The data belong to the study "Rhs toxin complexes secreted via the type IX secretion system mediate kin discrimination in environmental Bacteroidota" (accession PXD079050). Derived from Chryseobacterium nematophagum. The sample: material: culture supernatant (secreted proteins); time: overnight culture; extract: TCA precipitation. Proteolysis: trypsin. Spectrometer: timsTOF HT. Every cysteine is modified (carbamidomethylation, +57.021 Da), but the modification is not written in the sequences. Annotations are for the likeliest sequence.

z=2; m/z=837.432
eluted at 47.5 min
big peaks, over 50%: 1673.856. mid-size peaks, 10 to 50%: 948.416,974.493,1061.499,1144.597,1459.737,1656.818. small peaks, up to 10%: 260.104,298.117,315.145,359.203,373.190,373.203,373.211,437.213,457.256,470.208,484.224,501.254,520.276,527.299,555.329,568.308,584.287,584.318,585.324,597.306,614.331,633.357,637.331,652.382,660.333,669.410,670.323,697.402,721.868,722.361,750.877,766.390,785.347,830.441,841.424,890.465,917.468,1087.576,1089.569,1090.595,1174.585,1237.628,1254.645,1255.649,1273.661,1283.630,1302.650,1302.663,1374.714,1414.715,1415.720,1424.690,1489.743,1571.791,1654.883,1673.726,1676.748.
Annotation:
ion	m/z
y3	373.21
b4	437.21
y4	520.28
b5	584.29
y5	633.36
b7-H2O	766.39
b8	841.42
y8	890.47
y10	1090.60
b12-H2O	1283.63
y12	1374.71
y13	1489.74
precursor	1673.86
ID: IADHFSIGAELFPEK
Confidence in the match: very likely
Close rivals: n/a
PTMs: none | Molecular formula: C78H116N18O23 | Calculated mass: 1672.8461 Da | Explained intensity: 34% | Backbone bonds with an ion: 9 of 14 | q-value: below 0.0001 | Observed mass: 1672.849 Da | Order not fixed by the main ion series: I1-A2, S6-I7, A9-E10, P13-K15
Another precursor seems to contribute: LVWQGIGSGISVDSPR, charge 2, m/z 835.95; its peaks: y3 359.20, b4 527.30, b5 584.32, y6 660.33, b6 697.40, y8 830.44, y9 917.47, y10 974.49, y11 1087.58, y12 1144.60